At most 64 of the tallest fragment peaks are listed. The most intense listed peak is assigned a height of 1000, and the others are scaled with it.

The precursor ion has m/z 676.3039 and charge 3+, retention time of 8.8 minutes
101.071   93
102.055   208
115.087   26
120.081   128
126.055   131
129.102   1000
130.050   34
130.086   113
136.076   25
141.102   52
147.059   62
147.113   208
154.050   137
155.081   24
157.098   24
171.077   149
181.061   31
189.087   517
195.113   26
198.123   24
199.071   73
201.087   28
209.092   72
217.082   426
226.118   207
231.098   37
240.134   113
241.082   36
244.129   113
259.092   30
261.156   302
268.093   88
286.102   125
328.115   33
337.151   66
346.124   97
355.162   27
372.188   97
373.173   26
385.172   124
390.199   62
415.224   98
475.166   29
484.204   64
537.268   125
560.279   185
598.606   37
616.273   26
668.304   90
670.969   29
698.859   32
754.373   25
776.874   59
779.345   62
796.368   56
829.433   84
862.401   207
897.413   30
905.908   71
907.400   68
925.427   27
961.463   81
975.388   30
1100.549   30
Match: SEEEKDQEKQQMFENK, 99%
Explained intensity: 63%
Neutral mass: 2025.890 Da
Stretches of unproven order: S1-E2, K5-E8, K9-Q10
Interpreted peaks: 101.071 (immonium Q); 102.055 (immonium E); 120.081 (immonium F); 129.102 (y1-H2O); 130.086 (y1-NH3); 147.113 (y1); 189.087 (a2); 199.071 (b2-H2O); 217.082 (b2); 231.098 (int(EE-CO)); 241.082 (int(EE-H2O)); 244.129 (y2-NH3); 259.092 (int(EE)); 261.156 (y2); 328.115 (b3-H2O); 346.124 (b3); 372.188 (y3-H2O); 373.173 (y3-NH3); 390.199 (y3); 475.166 (b4); 537.268 (y4); 616.273 (b10^2+); 668.304 (y5); 776.874 (y12^2+); 779.345 (y6-NH3); 796.368 (y6); 897.413 (y14-NH3^2+); 905.908 (y14^2+); 907.400 (y7-NH3); 975.388 (b8)

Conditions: Biological source: Homo sapiens. Recorded for this sample: run type: fraction series; material: post-mortem brain tissue; clinical group: dementia; fraction: ERLIC fraction 11. For digestion, trypsin was used. The method of fragmentation was HCD.